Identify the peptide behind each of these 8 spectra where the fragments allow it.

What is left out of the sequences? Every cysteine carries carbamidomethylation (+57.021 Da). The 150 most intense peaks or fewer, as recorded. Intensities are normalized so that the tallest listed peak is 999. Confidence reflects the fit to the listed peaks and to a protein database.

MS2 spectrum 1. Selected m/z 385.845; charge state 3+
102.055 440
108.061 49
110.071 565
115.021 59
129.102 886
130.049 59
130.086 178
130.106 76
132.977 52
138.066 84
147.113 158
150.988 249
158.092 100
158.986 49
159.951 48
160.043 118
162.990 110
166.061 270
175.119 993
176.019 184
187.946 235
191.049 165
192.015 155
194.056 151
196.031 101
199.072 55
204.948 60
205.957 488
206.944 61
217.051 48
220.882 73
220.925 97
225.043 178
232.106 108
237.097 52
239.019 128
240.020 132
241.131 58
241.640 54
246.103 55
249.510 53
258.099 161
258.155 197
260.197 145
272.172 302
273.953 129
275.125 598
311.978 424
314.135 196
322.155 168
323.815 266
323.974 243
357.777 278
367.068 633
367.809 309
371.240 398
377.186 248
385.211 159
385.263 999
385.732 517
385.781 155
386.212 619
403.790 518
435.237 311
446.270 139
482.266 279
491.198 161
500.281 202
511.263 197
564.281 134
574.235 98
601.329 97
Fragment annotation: 102.055: imm E | 110.071: imm H | 138.066: b2 2+ | 158.092: y1-NH3 | 175.119: y1 | 237.097: b4-H2O 2+ | 246.103: b4 2+ | 258.155: y2-CH4SO | 275.125: b2 | 322.155: y2 | 371.240: y3-CH4SO | 435.237: y3 | 491.198: b4 | 500.281: y4-CH4SO | 564.281: y4 | 574.235: b5-H2O | 601.329: y5-CH4SO
Proposed peptide: HHSETELM[Oxidation]R
Probability correct: 0.99
Modifications: oxidation on M8 | Chemical formula: C46H74N16O17S | Order not shown by the fragments: S3-E4

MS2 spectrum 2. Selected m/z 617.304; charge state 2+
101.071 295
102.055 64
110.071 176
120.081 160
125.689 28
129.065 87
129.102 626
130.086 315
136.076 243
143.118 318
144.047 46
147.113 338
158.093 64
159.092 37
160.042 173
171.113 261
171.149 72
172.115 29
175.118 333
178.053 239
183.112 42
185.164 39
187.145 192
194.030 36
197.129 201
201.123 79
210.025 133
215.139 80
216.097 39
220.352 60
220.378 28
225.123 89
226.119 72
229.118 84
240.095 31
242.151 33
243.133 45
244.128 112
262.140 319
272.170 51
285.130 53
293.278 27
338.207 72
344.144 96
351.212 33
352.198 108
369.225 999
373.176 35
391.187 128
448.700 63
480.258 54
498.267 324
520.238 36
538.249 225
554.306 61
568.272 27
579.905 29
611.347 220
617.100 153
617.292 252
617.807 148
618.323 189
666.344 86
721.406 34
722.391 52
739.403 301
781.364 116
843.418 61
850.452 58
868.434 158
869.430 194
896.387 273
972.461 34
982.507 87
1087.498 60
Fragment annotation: 101.071: imm Q | 102.055: imm E | 120.081: imm F | 129.102: y1-H2O | 130.086: y1-NH3 | 147.113: y1 | 197.129: a2 | 225.123: b2 | 244.128: y2-H2O | 262.140: y2 | 338.207: b3 | 344.144: internal LDD | 373.176: y3-H2O | 391.187: y3 | 448.700: y7 2+ | 520.238: y4-H2O | 538.249: y4 | 568.272: b5 | 666.344: y5 | 781.364: y6 | 843.418: b7 | 896.387: y7 | 972.461: b8 | 1087.498: b9
Proposed peptide: [Gln->pyro-Glu]-QLLDDKFEDK
Probability correct: 0.99
Modifications: cyclisation to pyroglutamate on the N-terminus | Chemical formula: C55H84N12O20 | Order not shown by the fragments: Q1-L2

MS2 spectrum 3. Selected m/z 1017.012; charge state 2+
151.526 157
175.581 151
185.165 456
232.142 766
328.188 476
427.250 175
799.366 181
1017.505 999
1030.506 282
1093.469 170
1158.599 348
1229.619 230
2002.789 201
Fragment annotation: 185.165: a2 | 232.142: y2 | 328.188: b3 | 427.250: b4 | 1030.506: y9 | 1158.599: y10
Proposed peptide: VIDVDDFAKEELQLADGR
Probability correct: 0.90
Modifications: none | Chemical formula: C88H141N23O32 | Order not shown by the fragments: V1-D3, D5-A8, E10-D16, G17-R18

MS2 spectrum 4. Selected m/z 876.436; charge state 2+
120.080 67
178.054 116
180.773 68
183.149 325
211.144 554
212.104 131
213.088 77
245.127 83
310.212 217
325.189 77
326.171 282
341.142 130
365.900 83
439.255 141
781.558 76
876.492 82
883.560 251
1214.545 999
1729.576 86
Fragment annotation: 120.080: imm F | 310.212: internal PIV | 326.171: b3 | 439.255: b4 | 1214.545: y10
Proposed peptide: IDPIVPFFGDEAFER
Probability correct: 0.60

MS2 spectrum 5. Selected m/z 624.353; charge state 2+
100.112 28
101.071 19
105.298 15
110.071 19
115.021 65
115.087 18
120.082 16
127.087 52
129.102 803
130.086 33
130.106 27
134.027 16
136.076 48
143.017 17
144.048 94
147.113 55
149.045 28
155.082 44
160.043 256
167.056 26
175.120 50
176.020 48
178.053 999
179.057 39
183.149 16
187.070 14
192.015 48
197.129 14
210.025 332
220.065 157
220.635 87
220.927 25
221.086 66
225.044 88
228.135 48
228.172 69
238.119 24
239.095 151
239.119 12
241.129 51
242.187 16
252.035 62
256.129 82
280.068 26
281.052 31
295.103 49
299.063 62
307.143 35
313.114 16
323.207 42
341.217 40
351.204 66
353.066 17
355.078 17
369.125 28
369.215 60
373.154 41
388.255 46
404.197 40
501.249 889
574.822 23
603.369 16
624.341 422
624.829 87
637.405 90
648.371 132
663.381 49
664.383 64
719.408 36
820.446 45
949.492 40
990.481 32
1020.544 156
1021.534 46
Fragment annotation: 101.071: imm Q | 129.102: y1-H2O | 130.086: y1-NH3 | 130.106: y1-H2O M+1 | 136.076: imm Y | 147.113: y1 | 228.172: b2 | 388.255: y3 | 574.822: y10 2+ | 648.371: y5 | 719.408: y6 | 820.446: y7 | 949.492: y8 | 1020.544: y9
Proposed peptide: VKAETAPYLQK
Probability correct: 0.90
Modifications: none | Chemical formula: C57H94N14O17 | Order not shown by the fragments: P7-Y8, L9-Q10

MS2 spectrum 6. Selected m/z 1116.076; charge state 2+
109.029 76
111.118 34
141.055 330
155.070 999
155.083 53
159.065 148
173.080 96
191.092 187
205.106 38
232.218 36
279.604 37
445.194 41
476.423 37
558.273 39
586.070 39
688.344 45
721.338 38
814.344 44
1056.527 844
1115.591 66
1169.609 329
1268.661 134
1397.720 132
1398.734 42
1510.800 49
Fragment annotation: 445.194: b4 | 558.273: b5 | 721.338: b6 | 1056.527: y10 | 1169.609: y11 | 1397.720: y13 | 1398.734: y13 M+1 | 1510.800: y14
Proposed peptide: LTDDLYLEVLPITGSEEAPR
Probability correct: 0.90
Modifications: none | Chemical formula: C99H159N23O35 | Order not shown by the fragments: L1-D4, E8-V9, P11-R20

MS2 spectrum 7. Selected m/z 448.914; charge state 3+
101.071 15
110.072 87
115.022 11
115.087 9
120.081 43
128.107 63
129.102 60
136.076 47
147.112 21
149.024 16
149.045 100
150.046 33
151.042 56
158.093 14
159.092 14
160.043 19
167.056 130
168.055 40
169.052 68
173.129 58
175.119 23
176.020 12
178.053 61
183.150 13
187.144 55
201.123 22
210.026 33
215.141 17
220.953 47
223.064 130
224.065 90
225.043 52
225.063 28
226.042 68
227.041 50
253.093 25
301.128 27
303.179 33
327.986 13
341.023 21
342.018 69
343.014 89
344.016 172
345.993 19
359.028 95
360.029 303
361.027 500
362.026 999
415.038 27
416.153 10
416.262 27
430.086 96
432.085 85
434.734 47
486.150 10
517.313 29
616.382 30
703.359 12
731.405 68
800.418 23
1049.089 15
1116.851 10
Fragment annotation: 110.072: imm H | 136.076: imm Y | 158.093: y1-NH3 | 173.129: a2 | 175.119: y1 | 201.123: b2 | 303.179: y3 | 416.262: y4 | 434.734: y8 2+ | 517.313: y5 | 616.382: y6 | 731.405: y7
Proposed peptide: VTLYHDVTIGAR
Probability correct: 0.90
Modifications: none | Chemical formula: C60H97N17O18 | Order not shown by the fragments: V1-T2, L3-Y4, G10-A11

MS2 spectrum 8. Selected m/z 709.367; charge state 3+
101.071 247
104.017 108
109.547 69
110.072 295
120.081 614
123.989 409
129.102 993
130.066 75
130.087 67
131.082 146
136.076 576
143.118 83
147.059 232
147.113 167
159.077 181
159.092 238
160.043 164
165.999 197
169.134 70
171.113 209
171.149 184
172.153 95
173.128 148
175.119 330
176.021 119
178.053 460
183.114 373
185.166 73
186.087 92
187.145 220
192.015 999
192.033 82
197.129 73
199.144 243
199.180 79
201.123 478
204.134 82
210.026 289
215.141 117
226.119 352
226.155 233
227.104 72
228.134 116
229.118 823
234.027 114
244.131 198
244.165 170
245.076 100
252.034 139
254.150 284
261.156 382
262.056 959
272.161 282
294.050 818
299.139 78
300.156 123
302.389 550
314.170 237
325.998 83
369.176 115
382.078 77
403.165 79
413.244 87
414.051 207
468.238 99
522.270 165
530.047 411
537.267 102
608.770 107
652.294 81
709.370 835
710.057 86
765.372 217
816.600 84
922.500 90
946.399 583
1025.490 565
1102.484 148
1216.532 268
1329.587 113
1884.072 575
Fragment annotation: 110.072: imm H | 120.081: imm F | 143.118: a2 | 171.113: b2 | 175.119: y1 | 244.165: a3 | 254.150: b3-H2O | 272.161: b3 | 522.270: y4 | 608.770: y11 2+ | 709.370: precursor 3+ | 946.399: y8 | 1102.484: y10 | 1216.532: y11
Proposed peptide: IGTLDVVVLNGVGHDDFAER
Probability correct: 0.90
Modifications: none | Chemical formula: C93H148N26O31 | Order not shown by the fragments: I1-G2, L4-L9, G11-V12, G13-D16, F17-E19

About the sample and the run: Peptides were produced with trypsin as the protease. For these measurements the instrument was Orbitrap Fusion. These are deconvoluted peaks, so an ion of higher charge, the precursor included, can appear at its 1+ m/z.